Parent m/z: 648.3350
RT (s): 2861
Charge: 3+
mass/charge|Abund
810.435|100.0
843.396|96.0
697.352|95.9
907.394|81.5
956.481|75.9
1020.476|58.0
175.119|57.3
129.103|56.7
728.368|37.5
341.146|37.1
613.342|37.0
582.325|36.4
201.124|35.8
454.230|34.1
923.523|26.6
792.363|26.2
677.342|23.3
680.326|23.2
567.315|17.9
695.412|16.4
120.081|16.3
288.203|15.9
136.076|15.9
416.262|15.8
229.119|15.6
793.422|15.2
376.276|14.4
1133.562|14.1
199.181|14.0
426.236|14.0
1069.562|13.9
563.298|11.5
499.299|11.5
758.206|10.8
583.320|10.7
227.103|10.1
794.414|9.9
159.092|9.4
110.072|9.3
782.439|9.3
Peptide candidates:
* DLKPENILLDDNM[Oxidation]QIR - very high
Chemical formula: C82H139N23O29S; Error: +0.1 ppm; Matched intensity: 80%; Cleavages seen: 11 of 15; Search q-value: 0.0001; Protein: Phosphorylase b kinase gamma catalytic chain, liver/testis isoform (PHKG2, P15735); Location: 153-168; Protein's organism: Homo sapiens; Neutral mass: 1941.983 Da; Order not shown by the fragments: D1-L2, K3-N6
Ion assignments: 175.12 -> y1+ | 201.12 -> a2+ | 227.10 -> PE internal | 229.12 -> b2+ | 288.20 -> y2+ | 341.15 -> PEN internal | 416.26 -> y3+ | 454.23 -> PENI internal | 499.30 -> y4-CH4SO+ | 563.30 -> y4+ | 567.32 -> b10-H2O++ | 613.34 -> y5-CH4SO+ | 677.34 -> y5+ | 680.33 -> b6-NH3+ | 697.35 -> b6+ | 728.37 -> y6-CH4SO+ | 782.44 -> a7+ | 792.36 -> y6+ | 810.44 -> b7+ | 843.40 -> y7-CH4SO+ | 907.39 -> y7+ | 923.52 -> b8+ | 956.48 -> y8-CH4SO+ | 1020.48 -> y8+ | 1069.56 -> y9-CH4SO+ | 1133.56 -> y9+

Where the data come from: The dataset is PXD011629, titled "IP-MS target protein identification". Recorded for this sample: material: SDS-PAGE gel band of immunoprecipitate; treatment: immunoprecipitation with monoclonal antibody; extract: antibody pull-down, in-gel digest. Enzyme: trypsin. Fragmentation = HCD.